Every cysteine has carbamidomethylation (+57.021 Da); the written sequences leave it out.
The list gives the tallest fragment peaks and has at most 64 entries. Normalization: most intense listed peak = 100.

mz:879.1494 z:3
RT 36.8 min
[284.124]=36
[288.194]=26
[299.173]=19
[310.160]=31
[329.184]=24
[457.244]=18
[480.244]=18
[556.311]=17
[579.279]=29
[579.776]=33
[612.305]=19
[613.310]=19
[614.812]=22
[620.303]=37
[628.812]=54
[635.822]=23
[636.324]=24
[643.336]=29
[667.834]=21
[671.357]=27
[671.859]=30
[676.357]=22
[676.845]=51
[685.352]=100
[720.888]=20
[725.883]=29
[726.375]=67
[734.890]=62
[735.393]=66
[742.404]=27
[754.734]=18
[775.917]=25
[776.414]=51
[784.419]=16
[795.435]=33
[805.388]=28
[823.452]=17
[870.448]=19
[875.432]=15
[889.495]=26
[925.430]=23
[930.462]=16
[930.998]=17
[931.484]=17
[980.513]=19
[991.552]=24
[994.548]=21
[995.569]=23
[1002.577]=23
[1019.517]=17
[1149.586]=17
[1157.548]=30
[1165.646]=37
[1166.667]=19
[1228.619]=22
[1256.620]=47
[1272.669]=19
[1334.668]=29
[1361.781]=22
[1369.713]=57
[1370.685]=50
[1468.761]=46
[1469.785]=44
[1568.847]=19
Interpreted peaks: 776.414 [y7], 889.495 [y8], 1002.577 [y9], 1165.646 [y10], 1361.781 [y12], 299.173 [b3], 795.435 [b8], 991.552 [b10]
Sequence: LNAAPTQVPVPADPVYLLDQTATIK
Probability: 0.90
Next best: none in contention
Mods: none
Formula: C120H195N29O37
Bonds covered: 8 of 24
Organism: Myxococcus xanthus
Observed mass: 2634.426 Da
Probably mixed in: VKEAQSVNEGDVLVVLG (2+), giving 288.194 [y3], 556.311 [b5], 643.336 [b6], 742.404 [b7], 1157.548 [b11], 1468.761 [b14]

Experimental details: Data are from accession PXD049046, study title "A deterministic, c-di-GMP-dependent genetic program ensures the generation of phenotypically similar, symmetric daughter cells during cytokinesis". Species sampled: Myxococcus xanthus. Experimental condition: material: cells; treatment: biotin 100 µM and cephalexin 35 µg/ml; time: 4 h; medium: 1% CTT liquid medium; extract: streptavidin enrichment of biotinylated proteins, on-bead tryptic digest. Protease for the digest: trypsin. Fragment spectra were generated by HCD and measured on Orbitrap Exploris 480.